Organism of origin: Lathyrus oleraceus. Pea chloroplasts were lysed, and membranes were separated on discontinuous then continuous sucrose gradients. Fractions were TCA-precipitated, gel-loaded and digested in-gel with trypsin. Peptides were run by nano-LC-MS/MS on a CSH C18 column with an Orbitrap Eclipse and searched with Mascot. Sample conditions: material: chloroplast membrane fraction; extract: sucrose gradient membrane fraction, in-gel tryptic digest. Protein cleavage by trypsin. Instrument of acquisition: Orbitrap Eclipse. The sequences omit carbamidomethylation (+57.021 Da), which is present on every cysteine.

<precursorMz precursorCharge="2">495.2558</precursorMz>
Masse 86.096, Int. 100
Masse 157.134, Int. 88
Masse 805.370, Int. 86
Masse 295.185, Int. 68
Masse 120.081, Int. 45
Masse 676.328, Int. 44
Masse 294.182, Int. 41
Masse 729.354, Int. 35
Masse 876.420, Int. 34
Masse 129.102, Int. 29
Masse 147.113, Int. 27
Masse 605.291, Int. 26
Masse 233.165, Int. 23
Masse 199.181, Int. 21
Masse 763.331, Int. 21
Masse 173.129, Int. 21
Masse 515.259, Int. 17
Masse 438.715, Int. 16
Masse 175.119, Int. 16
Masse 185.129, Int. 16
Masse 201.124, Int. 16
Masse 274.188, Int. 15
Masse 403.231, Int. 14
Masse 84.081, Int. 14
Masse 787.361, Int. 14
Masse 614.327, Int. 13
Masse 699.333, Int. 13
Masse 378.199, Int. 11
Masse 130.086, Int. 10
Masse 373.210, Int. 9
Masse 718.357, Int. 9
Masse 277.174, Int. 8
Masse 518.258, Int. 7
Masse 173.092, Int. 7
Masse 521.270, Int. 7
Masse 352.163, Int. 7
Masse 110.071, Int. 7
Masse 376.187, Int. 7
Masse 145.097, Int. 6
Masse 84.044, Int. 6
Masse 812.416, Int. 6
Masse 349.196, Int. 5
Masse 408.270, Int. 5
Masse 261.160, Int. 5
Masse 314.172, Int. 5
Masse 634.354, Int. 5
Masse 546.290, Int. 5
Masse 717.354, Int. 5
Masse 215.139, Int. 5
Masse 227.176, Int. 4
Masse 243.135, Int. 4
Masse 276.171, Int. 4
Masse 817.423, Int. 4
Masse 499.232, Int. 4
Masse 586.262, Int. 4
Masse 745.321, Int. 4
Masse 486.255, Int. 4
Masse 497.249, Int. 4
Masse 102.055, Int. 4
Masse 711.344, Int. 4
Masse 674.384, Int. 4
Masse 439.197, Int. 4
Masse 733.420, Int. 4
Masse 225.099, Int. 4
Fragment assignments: imm(K-NH3) (84.08); imm(L/I) (86.10); imm(H) (110.07); imm(F) (120.08); y1-H2O (129.10); y1-NH3 (130.09); y1 (147.11); a2 (233.17); b2 (261.16); DVH internal (352.16); b3 (376.19); y4 (378.20); y8++ (438.72); DVHS internal (439.20); p-H2O++ (486.26); y5-H2O (497.25); FDVH internal (499.23); y5 (515.26); y6 (614.33); y7-H2O (711.34); y7 (729.35); y8 (876.42)
Top candidate: IFDVHSSGK (confidence 99%)
Modified residues: none
Calculated monoisotopic mass: 988.4978 Da
Mass error: -0.8 ppm
Intensity explained: 39%
Backbone bonds with an ion: 6 of 8
Species: Pisum sativum
Precursor neutral mass: 988.497 Da
Residues the ladder does not order: S6-G8
Likely also present: AIEASDEVR (2+), giving y1 (175.12); b2 (185.13); y2 (274.19); b3 (314.17); y3 (403.23); y4 (518.26); y5 (605.29); y6 (676.33); y7 (805.37)